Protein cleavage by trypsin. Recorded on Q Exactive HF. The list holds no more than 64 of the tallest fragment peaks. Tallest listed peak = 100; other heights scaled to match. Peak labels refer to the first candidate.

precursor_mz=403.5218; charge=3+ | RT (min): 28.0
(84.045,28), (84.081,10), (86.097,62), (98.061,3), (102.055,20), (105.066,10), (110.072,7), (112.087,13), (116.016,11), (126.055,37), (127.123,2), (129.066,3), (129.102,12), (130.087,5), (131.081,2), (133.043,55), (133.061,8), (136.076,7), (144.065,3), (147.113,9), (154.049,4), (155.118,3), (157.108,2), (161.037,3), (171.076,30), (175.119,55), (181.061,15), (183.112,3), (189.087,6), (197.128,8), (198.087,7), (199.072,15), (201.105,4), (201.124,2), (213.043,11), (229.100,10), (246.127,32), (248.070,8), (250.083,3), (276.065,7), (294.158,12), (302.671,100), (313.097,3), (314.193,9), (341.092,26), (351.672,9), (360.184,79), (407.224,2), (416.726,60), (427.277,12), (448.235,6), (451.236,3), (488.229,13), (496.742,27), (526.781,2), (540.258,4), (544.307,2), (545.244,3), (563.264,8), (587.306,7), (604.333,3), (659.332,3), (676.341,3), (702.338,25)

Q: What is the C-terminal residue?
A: Arginine, written R.

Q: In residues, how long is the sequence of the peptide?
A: Residue count: 9.

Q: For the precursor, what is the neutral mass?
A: Neutral mass: 1207.544 Da; formula: (m/z − 1.00728) × 3.

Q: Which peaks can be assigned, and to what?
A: 175.12 = y1 +R, 604.33 = y4 +C[Carbamidomethyl]LR, 302.67 = y4 2+, 360.18 = y5 2+ +D, 416.73 = y6 2+ +I, 496.74 = y7 2+ +C[Carbamidomethyl], 540.26 = y8 2+ +S, 157.11 = y1-H2O, 314.19 = y2-NH3, 427.28 = y3-NH3, 587.31 = y4-NH3, 294.16 = y4-NH3 2+, 702.34 = y5-NH3, 351.67 = y5-NH3 2+, 488.23 = y7-NH3 2+, 199.07 = b2-H2O, 102.06 = a1, 189.09 = a2, 248.07 = internal SC[Carbamidomethyl], 276.07 = internal DC[Carbamidomethyl], 84.05 = imm(E-H2O), 86.10 = imm(L/I), 112.09 = imm(R-NH3), 133.04 = imm(C(cam))

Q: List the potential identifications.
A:
- ESC[Carbamidomethyl]IDC[Carbamidomethyl]LRR, probability 99%

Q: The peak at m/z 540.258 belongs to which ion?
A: Peak m/z 540.258 -> y8 2+: the last 8 residues (SCIDCLRR), charge 2+.

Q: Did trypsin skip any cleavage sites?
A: Yes: after R8 (1 in all).